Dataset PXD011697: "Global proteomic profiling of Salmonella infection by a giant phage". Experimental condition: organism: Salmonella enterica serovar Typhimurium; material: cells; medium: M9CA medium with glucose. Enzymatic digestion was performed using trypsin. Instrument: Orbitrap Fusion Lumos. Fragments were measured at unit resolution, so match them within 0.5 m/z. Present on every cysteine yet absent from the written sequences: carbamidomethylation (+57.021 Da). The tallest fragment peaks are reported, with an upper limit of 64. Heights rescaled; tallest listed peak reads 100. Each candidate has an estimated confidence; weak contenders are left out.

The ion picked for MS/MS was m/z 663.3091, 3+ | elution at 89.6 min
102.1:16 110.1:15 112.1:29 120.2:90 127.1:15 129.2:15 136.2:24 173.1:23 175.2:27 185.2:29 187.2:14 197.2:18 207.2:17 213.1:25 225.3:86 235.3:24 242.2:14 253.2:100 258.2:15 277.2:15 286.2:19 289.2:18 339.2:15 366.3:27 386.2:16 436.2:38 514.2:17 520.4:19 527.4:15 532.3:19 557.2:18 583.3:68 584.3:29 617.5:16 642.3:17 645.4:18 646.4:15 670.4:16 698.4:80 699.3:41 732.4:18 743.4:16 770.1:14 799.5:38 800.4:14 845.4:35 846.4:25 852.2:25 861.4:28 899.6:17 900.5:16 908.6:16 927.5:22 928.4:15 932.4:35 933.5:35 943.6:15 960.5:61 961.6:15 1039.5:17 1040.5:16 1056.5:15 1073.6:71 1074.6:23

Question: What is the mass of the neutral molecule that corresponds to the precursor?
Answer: By the relation M = (m/z − 1.00728) × 3, M is 1986.905 Da.

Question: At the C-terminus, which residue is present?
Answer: Arginine [R].

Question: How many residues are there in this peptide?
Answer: 16 residues in total.

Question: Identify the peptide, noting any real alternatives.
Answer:
* GDLDRIEQESFDFFNR | near certain, 99%

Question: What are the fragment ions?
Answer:
F immonium 120.2
y5+ 698.4
y4+ 583.3
y5+ isotope 699.3
b7+ 799.5
y3+ 436.2
y7+ 932.4
y6+ 845.4
y4+ isotope 584.3
y1+ 175.2
y13++ 852.2
b2+ 173.1
b8+ 927.5
b3+ 286.2
b5+ 557.2
y2+ 289.2
a6+ 642.3
b6+ 670.4
y14++ 908.6
a3+ 258.2
b9+ 1056.5
b8+ isotope 928.4
b7+ isotope 800.4

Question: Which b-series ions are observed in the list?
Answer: b2, b3, b5, b6, b7, b8 and b9.